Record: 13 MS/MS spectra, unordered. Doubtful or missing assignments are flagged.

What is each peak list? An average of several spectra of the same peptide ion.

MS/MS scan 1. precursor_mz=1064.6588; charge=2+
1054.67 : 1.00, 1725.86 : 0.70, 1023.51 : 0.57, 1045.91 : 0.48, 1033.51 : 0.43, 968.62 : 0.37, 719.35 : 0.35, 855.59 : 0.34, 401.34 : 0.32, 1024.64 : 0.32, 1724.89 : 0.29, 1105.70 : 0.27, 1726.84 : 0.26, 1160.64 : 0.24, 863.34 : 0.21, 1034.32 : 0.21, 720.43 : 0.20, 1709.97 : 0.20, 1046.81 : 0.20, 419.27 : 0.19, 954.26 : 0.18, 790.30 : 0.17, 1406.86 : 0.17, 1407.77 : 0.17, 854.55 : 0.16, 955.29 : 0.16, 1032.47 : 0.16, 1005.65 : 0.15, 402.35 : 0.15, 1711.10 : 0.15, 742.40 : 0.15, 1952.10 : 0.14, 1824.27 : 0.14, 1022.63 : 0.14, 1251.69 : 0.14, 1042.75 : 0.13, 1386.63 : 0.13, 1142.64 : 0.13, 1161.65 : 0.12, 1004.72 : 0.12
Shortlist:
- [+304.2054]-NPILLLHPLGGFTK[+304.2054], fairly high
PTMs: an iTRAQ 8-plex tag on the N-terminus and an iTRAQ 8-plex tag on K14 | Matched intensity: 32% | Residues whose order the peaks leave open: P2-L4, P8-K14
Peak assignments:
1054.67 : 1.00 <none>, 1725.86 : 0.70 <none>, 1023.51 : 0.57 <y7>, 1045.91 : 0.48 <none>, 1033.51 : 0.43 <none>, 968.62 : 0.37 <b6>, 719.35 : 0.35 <none>, 855.59 : 0.34 <b5 or y13++>, 401.34 : 0.32 <none>, 1024.64 : 0.32 <y7 isotope>, 1724.89 : 0.29 <none>, 1105.70 : 0.27 <b7>, 1726.84 : 0.26 <none>, 1160.64 : 0.24 <y8>, 863.34 : 0.21 <none>, 1034.32 : 0.21 <none>, 720.43 : 0.20 <none>, 1709.97 : 0.20 <y13>, 1046.81 : 0.20 <none>, 419.27 : 0.19 <b1>, 954.26 : 0.18 <none>, 790.30 : 0.17 <none>, 1406.86 : 0.17 <none>, 1407.77 : 0.17 <none>, 854.55 : 0.16 <none>, 955.29 : 0.16 <none>, 1032.47 : 0.16 <none>, 1005.65 : 0.15 <y7-H2O>, 402.35 : 0.15 <none>, 1711.10 : 0.15 <y13 isotope>, 742.40 : 0.15 <b4>, 1952.10 : 0.14 <none>, 1824.27 : 0.14 <none>, 1022.63 : 0.14 <none>, 1251.69 : 0.14 <none>, 1042.75 : 0.13 <none>, 1386.63 : 0.13 <none>, 1142.64 : 0.13 <y8-H2O>, 1161.65 : 0.12 <y8 isotope>, 1004.72 : 0.12 <none>

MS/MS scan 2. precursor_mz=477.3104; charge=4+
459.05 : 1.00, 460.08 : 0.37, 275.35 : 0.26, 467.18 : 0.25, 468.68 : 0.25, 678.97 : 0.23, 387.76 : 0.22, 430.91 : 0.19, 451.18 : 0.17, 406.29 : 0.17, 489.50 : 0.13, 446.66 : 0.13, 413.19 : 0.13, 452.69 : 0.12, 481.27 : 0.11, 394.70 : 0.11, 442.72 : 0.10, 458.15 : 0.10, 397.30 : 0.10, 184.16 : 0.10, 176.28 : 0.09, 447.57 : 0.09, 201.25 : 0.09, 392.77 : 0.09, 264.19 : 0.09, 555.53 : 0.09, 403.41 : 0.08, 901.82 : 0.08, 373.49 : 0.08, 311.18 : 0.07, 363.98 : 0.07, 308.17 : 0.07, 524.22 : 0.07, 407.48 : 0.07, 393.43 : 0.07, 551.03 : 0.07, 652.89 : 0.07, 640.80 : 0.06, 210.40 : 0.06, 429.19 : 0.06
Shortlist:
- [+304.2054]-AIIISVIDNLVK[+304.2054], fairly high
PTMs: an iTRAQ 8-plex tag on the N-terminus and an iTRAQ 8-plex tag on K12 | Matched intensity: 10% | Residues whose order the peaks leave open: A1-I2, I4-L10, V11-K12
Peak assignments:
459.05 : 1.00 <none>, 460.08 : 0.37 <none>, 275.35 : 0.26 <none>, 467.18 : 0.25 <none>, 468.68 : 0.25 <none>, 678.97 : 0.23 <b10++>, 387.76 : 0.22 <none>, 430.91 : 0.19 <none>, 451.18 : 0.17 <y1 or b6++>, 406.29 : 0.17 <none>, 489.50 : 0.13 <b2>, 446.66 : 0.13 <none>, 413.19 : 0.13 <none>, 452.69 : 0.12 <none>, 481.27 : 0.11 <none>, 394.70 : 0.11 <none>, 442.72 : 0.10 <none>, 458.15 : 0.10 <none>, 397.30 : 0.10 <none>, 184.16 : 0.10 <none>, 176.28 : 0.09 <none>, 447.57 : 0.09 <none>, 201.25 : 0.09 <none>, 392.77 : 0.09 <none>, 264.19 : 0.09 <none>, 555.53 : 0.09 <none>, 403.41 : 0.08 <none>, 901.82 : 0.08 <none>, 373.49 : 0.08 <none>, 311.18 : 0.07 <none>, 363.98 : 0.07 <none>, 308.17 : 0.07 <none>, 524.22 : 0.07 <none>, 407.48 : 0.07 <none>, 393.43 : 0.07 <none>, 551.03 : 0.07 <none>, 652.89 : 0.07 <y9++>, 640.80 : 0.06 <none>, 210.40 : 0.06 <none>, 429.19 : 0.06 <none>

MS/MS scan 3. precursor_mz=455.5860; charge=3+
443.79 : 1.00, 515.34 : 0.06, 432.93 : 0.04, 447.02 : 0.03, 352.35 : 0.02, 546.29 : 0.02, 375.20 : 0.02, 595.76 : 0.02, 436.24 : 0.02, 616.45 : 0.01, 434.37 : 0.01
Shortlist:
- [+304.2054]-EGGGGSTGAIVR, fairly high
PTMs: an iTRAQ 8-plex tag on the N-terminus | Matched intensity: 11% | Residues whose order the peaks leave open: E1-G5, G8-I10, V11-R12
Peak assignments:
443.79 : 1.00 <none>, 515.34 : 0.06 <y5>, 432.93 : 0.04 <none>, 447.02 : 0.03 <none>, 352.35 : 0.02 <y7++>, 546.29 : 0.02 <b10++>, 375.20 : 0.02 <b6++>, 595.76 : 0.02 <none>, 436.24 : 0.02 <none>, 616.45 : 0.01 <y6>, 434.37 : 0.01 <none>

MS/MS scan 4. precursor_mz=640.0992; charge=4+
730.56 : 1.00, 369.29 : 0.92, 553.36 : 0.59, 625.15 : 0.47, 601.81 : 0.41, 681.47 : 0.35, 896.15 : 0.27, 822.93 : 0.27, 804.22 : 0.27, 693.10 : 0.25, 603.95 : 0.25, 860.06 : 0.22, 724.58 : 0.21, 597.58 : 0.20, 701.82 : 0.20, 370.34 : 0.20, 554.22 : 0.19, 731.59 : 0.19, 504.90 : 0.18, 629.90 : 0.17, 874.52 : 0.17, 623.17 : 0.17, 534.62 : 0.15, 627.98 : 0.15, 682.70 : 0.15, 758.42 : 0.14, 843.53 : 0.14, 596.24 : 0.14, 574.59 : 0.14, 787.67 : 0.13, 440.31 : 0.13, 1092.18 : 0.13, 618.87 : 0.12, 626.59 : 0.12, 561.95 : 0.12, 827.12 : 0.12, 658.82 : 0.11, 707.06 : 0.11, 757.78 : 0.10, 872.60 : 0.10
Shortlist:
- [+304.2054]-VGEGPVAQC[+57.0215]ISGFIALDVAPPR, low
Peak assignments:
730.56 : 1.00 <b12++>, 369.29 : 0.92 <y3>, 553.36 : 0.59 <none>, 625.15 : 0.47 <none>, 601.81 : 0.41 <b9++>, 681.47 : 0.35 <none>, 896.15 : 0.27 <b15++>, 822.93 : 0.27 <none>, 804.22 : 0.27 <b13++>, 693.10 : 0.25 <b11-H2O++>, 603.95 : 0.25 <none>, 860.06 : 0.22 <none>, 724.58 : 0.21 <none>, 597.58 : 0.20 <none>, 701.82 : 0.20 <b11++>, 370.34 : 0.20 <y3 isotope>, 554.22 : 0.19 <none>, 731.59 : 0.19 <none>, 504.90 : 0.18 <none>, 629.90 : 0.17 <none>, 874.52 : 0.17 <none>, 623.17 : 0.17 <none>, 534.62 : 0.15 <none>, 627.98 : 0.15 <none>, 682.70 : 0.15 <none>, 758.42 : 0.14 <y14++>, 843.53 : 0.14 <b6>, 596.24 : 0.14 <none>, 574.59 : 0.14 <none>, 787.67 : 0.13 <none>, 440.31 : 0.13 <y4>, 1092.18 : 0.13 <none>, 618.87 : 0.12 <none>, 626.59 : 0.12 <none>, 561.95 : 0.12 <none>, 827.12 : 0.12 <none>, 658.82 : 0.11 <none>, 707.06 : 0.11 <none>, 757.78 : 0.10 <none>, 872.60 : 0.10 <none>

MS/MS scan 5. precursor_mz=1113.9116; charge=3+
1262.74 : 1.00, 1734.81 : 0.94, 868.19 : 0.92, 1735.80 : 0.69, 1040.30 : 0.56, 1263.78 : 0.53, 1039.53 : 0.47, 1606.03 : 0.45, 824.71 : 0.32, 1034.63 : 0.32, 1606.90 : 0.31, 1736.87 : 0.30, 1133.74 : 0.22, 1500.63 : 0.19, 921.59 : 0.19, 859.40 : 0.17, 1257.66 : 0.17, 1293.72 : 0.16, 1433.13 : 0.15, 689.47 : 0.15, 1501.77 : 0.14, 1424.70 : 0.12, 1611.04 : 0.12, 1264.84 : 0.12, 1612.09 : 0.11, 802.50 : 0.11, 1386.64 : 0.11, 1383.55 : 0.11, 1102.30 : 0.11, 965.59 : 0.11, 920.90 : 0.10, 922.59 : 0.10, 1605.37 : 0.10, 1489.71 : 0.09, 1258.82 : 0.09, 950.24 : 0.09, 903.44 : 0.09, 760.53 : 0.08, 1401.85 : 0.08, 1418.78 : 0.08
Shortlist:
- [+304.2054]-GPITTFIVEPFVPHNEEYYLNVVSDR, high
PTMs: an iTRAQ 8-plex tag on the N-terminus | Matched intensity: 75% | Residues whose order the peaks leave open: P2-F6, P10-V12, P13-H14, E17-Y18, V23-R26
Peak assignments:
1262.74 : 1.00 <b9>, 1734.81 : 0.94 <y14>, 868.19 : 0.92 <y14++>, 1735.80 : 0.69 <y14 isotope>, 1040.30 : 0.56 <none>, 1263.78 : 0.53 <b9 isotope>, 1039.53 : 0.47 <y17++>, 1606.03 : 0.45 <b12>, 824.71 : 0.32 <none>, 1034.63 : 0.32 <b7>, 1606.90 : 0.31 <b12 isotope>, 1736.87 : 0.30 <none>, 1133.74 : 0.22 <b8>, 1500.63 : 0.19 <y12>, 921.59 : 0.19 <b6>, 859.40 : 0.17 <none>, 1257.66 : 0.17 <y10>, 1293.72 : 0.16 <none>, 1433.13 : 0.15 <b22++>, 689.47 : 0.15 <y6>, 1501.77 : 0.14 <y12 isotope>, 1424.70 : 0.12 <none>, 1611.04 : 0.12 <none>, 1264.84 : 0.12 <none>, 1612.09 : 0.11 <none>, 802.50 : 0.11 <y7>, 1386.64 : 0.11 <y11>, 1383.55 : 0.11 <b21++>, 1102.30 : 0.11 <none>, 965.59 : 0.11 <y8>, 920.90 : 0.10 <b14++>, 922.59 : 0.10 <b6 isotope>, 1605.37 : 0.10 <none>, 1489.71 : 0.09 <y25++>, 1258.82 : 0.09 <y10 isotope>, 950.24 : 0.09 <none>, 903.44 : 0.09 <none>, 760.53 : 0.08 <none>, 1401.85 : 0.08 <none>, 1418.78 : 0.08 <none>

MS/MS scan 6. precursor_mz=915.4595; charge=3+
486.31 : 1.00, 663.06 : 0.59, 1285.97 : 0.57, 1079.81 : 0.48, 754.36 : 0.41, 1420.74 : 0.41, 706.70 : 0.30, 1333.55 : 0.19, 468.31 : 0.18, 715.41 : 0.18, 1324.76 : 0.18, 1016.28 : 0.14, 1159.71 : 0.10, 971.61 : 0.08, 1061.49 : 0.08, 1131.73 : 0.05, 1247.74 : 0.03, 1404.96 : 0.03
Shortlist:
- [+304.2054]-STDLYTSSSSSPQQQQQTPTIR, fairly high
PTMs: an iTRAQ 8-plex tag on the N-terminus | Matched intensity: 86% | Residues whose order the peaks leave open: S1-S8, P12-Q14, P19-I21
Peak assignments:
486.31 : 1.00 <y4>, 663.06 : 0.59 <y11++>, 1285.97 : 0.57 <b21++>, 1079.81 : 0.48 <b17++>, 754.36 : 0.41 <none>, 1420.74 : 0.41 <b11>, 706.70 : 0.30 <y12++>, 1333.55 : 0.19 <b10>, 468.31 : 0.18 <y4-H2O>, 715.41 : 0.18 <y6>, 1324.76 : 0.18 <y11>, 1016.28 : 0.14 <none>, 1159.71 : 0.10 <b8>, 971.61 : 0.08 <y8>, 1061.49 : 0.08 <none>, 1131.73 : 0.05 <a8>, 1247.74 : 0.03 <none>, 1404.96 : 0.03 <none>

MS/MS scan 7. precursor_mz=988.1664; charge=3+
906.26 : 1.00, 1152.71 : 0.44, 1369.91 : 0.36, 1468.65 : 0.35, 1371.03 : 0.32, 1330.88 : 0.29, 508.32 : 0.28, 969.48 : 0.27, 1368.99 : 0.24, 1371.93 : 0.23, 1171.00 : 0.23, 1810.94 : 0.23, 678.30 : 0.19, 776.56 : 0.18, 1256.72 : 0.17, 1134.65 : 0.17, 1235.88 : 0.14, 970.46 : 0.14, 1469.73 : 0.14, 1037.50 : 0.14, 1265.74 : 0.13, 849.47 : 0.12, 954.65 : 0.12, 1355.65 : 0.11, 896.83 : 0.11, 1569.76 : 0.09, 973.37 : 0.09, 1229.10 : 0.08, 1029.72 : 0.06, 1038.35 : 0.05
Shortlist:
- [+304.2054]-VM[+15.9949]AMESEADALTQIGTDELEGK[+304.2054], low
- [+304.2054]-VMAM[+15.9949]ESEADALTQIGTDELEGK[+304.2054], low
Peak assignments for the leading candidate:
906.26 : 1.00 <b14++>, 1152.71 : 0.44 <y8>, 1369.91 : 0.36 <none>, 1468.65 : 0.35 <b11>, 1371.03 : 0.32 <none>, 1330.88 : 0.29 <none>, 508.32 : 0.28 <y2>, 969.48 : 0.27 <b6>, 1368.99 : 0.24 <none>, 1371.93 : 0.23 <none>, 1171.00 : 0.23 <y19++>, 1810.94 : 0.23 <b14>, 678.30 : 0.19 <b10++>, 776.56 : 0.18 <b12-H2O++>, 1256.72 : 0.17 <b21++>, 1134.65 : 0.17 <y8-H2O>, 1235.88 : 0.14 <none>, 970.46 : 0.14 <b6 isotope>, 1469.73 : 0.14 <b11 isotope>, 1037.50 : 0.14 <none>, 1265.74 : 0.13 <y9>, 849.47 : 0.12 <b13++>, 954.65 : 0.12 <none>, 1355.65 : 0.11 <b10>, 896.83 : 0.11 <none>, 1569.76 : 0.09 <b12>, 973.37 : 0.09 <none>, 1229.10 : 0.08 <none>, 1029.72 : 0.06 <none>, 1038.35 : 0.05 <none>

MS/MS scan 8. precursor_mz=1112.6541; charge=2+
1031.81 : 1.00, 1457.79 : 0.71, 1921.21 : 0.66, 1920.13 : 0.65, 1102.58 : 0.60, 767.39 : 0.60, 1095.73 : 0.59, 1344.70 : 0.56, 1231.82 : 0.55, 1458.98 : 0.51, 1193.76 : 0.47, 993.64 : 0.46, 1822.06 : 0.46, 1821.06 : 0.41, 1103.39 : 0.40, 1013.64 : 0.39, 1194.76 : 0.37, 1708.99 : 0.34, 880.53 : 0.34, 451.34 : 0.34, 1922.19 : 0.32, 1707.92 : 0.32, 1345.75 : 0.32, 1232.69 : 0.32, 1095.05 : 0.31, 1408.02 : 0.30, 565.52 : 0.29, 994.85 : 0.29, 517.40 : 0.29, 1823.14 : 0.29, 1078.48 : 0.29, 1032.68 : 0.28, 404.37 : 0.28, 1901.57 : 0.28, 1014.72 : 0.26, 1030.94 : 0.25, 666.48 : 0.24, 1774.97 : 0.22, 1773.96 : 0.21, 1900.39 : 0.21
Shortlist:
- [+304.2054]-VLGNETIAELLTTNK[+304.2054], high
PTMs: an iTRAQ 8-plex tag on the N-terminus and an iTRAQ 8-plex tag on K15 | Matched intensity: 74% | Residues whose order the peaks leave open: G3-E5, T6-I7
Peak assignments:
1031.81 : 1.00 <b7>, 1457.79 : 0.71 <b11>, 1921.21 : 0.66 <none>, 1920.13 : 0.65 <none>, 1102.58 : 0.60 <b8>, 767.39 : 0.60 <y4>, 1095.73 : 0.59 <none>, 1344.70 : 0.56 <b10>, 1231.82 : 0.55 <b9>, 1458.98 : 0.51 <b11 isotope>, 1193.76 : 0.47 <y8>, 993.64 : 0.46 <y6>, 1822.06 : 0.46 <y14 isotope>, 1821.06 : 0.41 <y14>, 1103.39 : 0.40 <b8 isotope>, 1013.64 : 0.39 <b7-H2O>, 1194.76 : 0.37 <y8 isotope>, 1708.99 : 0.34 <y13 isotope>, 880.53 : 0.34 <y5>, 451.34 : 0.34 <y1>, 1922.19 : 0.32 <none>, 1707.92 : 0.32 <y13>, 1345.75 : 0.32 <b10 isotope>, 1232.69 : 0.32 <b9 isotope>, 1095.05 : 0.31 <none>, 1408.02 : 0.30 <y10>, 565.52 : 0.29 <y2>, 994.85 : 0.29 <none>, 517.40 : 0.29 <b2>, 1823.14 : 0.29 <none>, 1078.48 : 0.29 <none>, 1032.68 : 0.28 <b7 isotope>, 404.37 : 0.28 <b1>, 1901.57 : 0.28 <none>, 1014.72 : 0.26 <b7-H2O isotope>, 1030.94 : 0.25 <none>, 666.48 : 0.24 <y3>, 1774.97 : 0.22 <b14 isotope>, 1773.96 : 0.21 <b14>, 1900.39 : 0.21 <none>

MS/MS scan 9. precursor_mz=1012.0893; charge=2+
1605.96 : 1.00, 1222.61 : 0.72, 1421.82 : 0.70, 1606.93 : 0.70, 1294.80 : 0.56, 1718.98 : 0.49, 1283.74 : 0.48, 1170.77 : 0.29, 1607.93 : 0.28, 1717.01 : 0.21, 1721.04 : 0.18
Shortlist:
- [+304.2054]-IAIQAGAAGIIVSNHGAR, fairly high
PTMs: an iTRAQ 8-plex tag on the N-terminus | Matched intensity: 73% | Residues whose order the peaks leave open: A2-I3, Q4-A5, G6-I10, V12-H15, G16-R18
Peak assignments:
1605.96 : 1.00 <y17>, 1222.61 : 0.72 <y13>, 1421.82 : 0.70 <y15>, 1606.93 : 0.70 <y17 isotope>, 1294.80 : 0.56 <none>, 1718.98 : 0.49 <none>, 1283.74 : 0.48 <b11>, 1170.77 : 0.29 <b10>, 1607.93 : 0.28 <none>, 1717.01 : 0.21 <none>, 1721.04 : 0.18 <b15>

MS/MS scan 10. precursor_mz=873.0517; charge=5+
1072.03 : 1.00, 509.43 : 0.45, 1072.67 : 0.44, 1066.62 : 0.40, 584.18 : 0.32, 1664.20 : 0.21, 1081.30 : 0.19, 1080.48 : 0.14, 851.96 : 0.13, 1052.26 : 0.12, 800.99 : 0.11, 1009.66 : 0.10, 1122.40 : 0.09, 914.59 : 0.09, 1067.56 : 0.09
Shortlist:
- [+304.2054]-FVEGDTITGGDLYATVFENTLMNHLVALPPDAM[+15.9949]GK[+304.2054], low
- [+304.2054]-FVEGDTITGGDLYATVFENTLM[+15.9949]NHLVALPPDAMGK[+304.2054], very low
Peak assignments for the leading candidate:
1072.03 : 1.00 <y17++>, 509.43 : 0.45 <none>, 1072.67 : 0.44 <none>, 1066.62 : 0.40 <b7>, 584.18 : 0.32 <b8++>, 1664.20 : 0.21 <b28++>, 1081.30 : 0.19 <none>, 1080.48 : 0.14 <none>, 851.96 : 0.13 <none>, 1052.26 : 0.12 <none>, 800.99 : 0.11 <y19-H2O+++>, 1009.66 : 0.10 <none>, 1122.40 : 0.09 <none>, 914.59 : 0.09 <none>, 1067.56 : 0.09 <b7 isotope>

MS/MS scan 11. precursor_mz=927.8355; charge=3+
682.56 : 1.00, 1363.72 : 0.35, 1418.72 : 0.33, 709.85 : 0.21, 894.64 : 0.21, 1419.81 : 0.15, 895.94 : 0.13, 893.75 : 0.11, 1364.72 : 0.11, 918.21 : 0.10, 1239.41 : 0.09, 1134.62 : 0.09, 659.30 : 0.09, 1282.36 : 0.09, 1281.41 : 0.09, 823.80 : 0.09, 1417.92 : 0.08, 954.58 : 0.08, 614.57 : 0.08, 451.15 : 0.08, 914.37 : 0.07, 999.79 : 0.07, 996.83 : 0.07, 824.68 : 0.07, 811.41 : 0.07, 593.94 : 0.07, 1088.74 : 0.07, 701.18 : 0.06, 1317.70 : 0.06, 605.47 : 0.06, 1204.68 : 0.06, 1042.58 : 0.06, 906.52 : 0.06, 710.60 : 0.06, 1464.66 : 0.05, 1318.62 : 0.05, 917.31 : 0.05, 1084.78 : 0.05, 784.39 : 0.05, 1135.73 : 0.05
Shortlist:
- [+304.2054]-SYANTISYLTPPAENAGLYK[+304.2054], fairly high
PTMs: an iTRAQ 8-plex tag on the N-terminus and an iTRAQ 8-plex tag on K20 | Matched intensity: 62% | Residues whose order the peaks leave open: S1-I6, S7-Y8, P11-A16, G17-L18
Peak assignments:
682.56 : 1.00 <y10++>, 1363.72 : 0.35 <y10>, 1418.72 : 0.33 <b10>, 709.85 : 0.21 <b10++>, 894.64 : 0.21 <none>, 1419.81 : 0.15 <b10 isotope>, 895.94 : 0.13 <none>, 893.75 : 0.11 <none>, 1364.72 : 0.11 <y10 isotope>, 918.21 : 0.10 <none>, 1239.41 : 0.09 <none>, 1134.62 : 0.09 <none>, 659.30 : 0.09 <b9++>, 1282.36 : 0.09 <none>, 1281.41 : 0.09 <none>, 823.80 : 0.09 <none>, 1417.92 : 0.08 <none>, 954.58 : 0.08 <b6>, 614.57 : 0.08 <y2>, 451.15 : 0.08 <y1>, 914.37 : 0.07 <y14++>, 999.79 : 0.07 <b16++>, 996.83 : 0.07 <none>, 824.68 : 0.07 <none>, 811.41 : 0.07 <none>, 593.94 : 0.07 <none>, 1088.74 : 0.07 <none>, 701.18 : 0.06 <none>, 1317.70 : 0.06 <b9>, 605.47 : 0.06 <none>, 1204.68 : 0.06 <b8>, 1042.58 : 0.06 <none>, 906.52 : 0.06 <none>, 710.60 : 0.06 <none>, 1464.66 : 0.05 <y11>, 1318.62 : 0.05 <b9 isotope>, 917.31 : 0.05 <none>, 1084.78 : 0.05 <b18++>, 784.39 : 0.05 <y4>, 1135.73 : 0.05 <none>

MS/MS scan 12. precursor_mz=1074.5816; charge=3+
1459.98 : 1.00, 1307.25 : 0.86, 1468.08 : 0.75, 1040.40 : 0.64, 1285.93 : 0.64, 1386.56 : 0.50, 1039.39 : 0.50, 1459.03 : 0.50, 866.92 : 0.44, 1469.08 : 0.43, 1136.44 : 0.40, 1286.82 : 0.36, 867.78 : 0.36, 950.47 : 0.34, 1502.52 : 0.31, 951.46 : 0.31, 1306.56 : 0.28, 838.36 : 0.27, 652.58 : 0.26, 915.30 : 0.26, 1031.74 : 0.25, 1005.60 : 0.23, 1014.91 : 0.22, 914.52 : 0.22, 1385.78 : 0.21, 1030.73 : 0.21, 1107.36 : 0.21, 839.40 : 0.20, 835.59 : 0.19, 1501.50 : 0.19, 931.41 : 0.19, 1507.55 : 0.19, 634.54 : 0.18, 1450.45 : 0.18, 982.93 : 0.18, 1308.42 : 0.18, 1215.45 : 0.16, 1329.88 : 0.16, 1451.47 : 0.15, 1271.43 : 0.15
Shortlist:
- [+304.2054]-FSLPSDNTQSWLLTTYLDK[+304.2054]DLR, fairly high
PTMs: an iTRAQ 8-plex tag on the N-terminus and an iTRAQ 8-plex tag on K19 | Matched intensity: 21% | Residues whose order the peaks leave open: S2-L3, P4-L17, K19-D20, L21-R22
Peak assignments:
1459.98 : 1.00 <none>, 1307.25 : 0.86 <none>, 1468.08 : 0.75 <b20++>, 1040.40 : 0.64 <none>, 1285.93 : 0.64 <y19++>, 1386.56 : 0.50 <none>, 1039.39 : 0.50 <none>, 1459.03 : 0.50 <none>, 866.92 : 0.44 <none>, 1469.08 : 0.43 <none>, 1136.44 : 0.40 <y16++ or b17++>, 1286.82 : 0.36 <none>, 867.78 : 0.36 <none>, 950.47 : 0.34 <y5>, 1502.52 : 0.31 <none>, 951.46 : 0.31 <none>, 1306.56 : 0.28 <none>, 838.36 : 0.27 <none>, 652.58 : 0.26 <b3>, 915.30 : 0.26 <none>, 1031.74 : 0.25 <none>, 1005.60 : 0.23 <none>, 1014.91 : 0.22 <none>, 914.52 : 0.22 <none>, 1385.78 : 0.21 <y21++>, 1030.73 : 0.21 <none>, 1107.36 : 0.21 <none>, 839.40 : 0.20 <none>, 835.59 : 0.19 <y4>, 1501.50 : 0.19 <none>, 931.41 : 0.19 <none>, 1507.55 : 0.19 <none>, 634.54 : 0.18 <none>, 1450.45 : 0.18 <none>, 982.93 : 0.18 <none>, 1308.42 : 0.18 <none>, 1215.45 : 0.16 <none>, 1329.88 : 0.16 <none>, 1451.47 : 0.15 <none>, 1271.43 : 0.15 <none>

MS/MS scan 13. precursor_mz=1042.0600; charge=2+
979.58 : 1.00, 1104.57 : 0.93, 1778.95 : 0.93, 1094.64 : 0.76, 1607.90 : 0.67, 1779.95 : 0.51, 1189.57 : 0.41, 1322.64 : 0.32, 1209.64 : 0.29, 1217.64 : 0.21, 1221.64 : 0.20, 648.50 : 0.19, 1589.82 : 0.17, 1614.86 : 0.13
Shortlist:
- [+304.2054]-GDGNILDDLNEATK[+304.2054], fairly high
PTMs: an iTRAQ 8-plex tag on the N-terminus and an iTRAQ 8-plex tag on K14 | Matched intensity: 59% | Residues whose order the peaks leave open: G1-N4, N10-K14
Peak assignments:
979.58 : 1.00 <y6>, 1104.57 : 0.93 <b8>, 1778.95 : 0.93 <none>, 1094.64 : 0.76 <y7>, 1607.90 : 0.67 <none>, 1779.95 : 0.51 <none>, 1189.57 : 0.41 <none>, 1322.64 : 0.32 <y9>, 1209.64 : 0.29 <y8>, 1217.64 : 0.21 <b9>, 1221.64 : 0.20 <none>, 648.50 : 0.19 <b4>, 1589.82 : 0.17 <y12-NH3>, 1614.86 : 0.13 <b13-H2O>

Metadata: The sample is from Arabidopsis thaliana. Fragmentation = CID. Fragment tolerance: 0.5 m/z.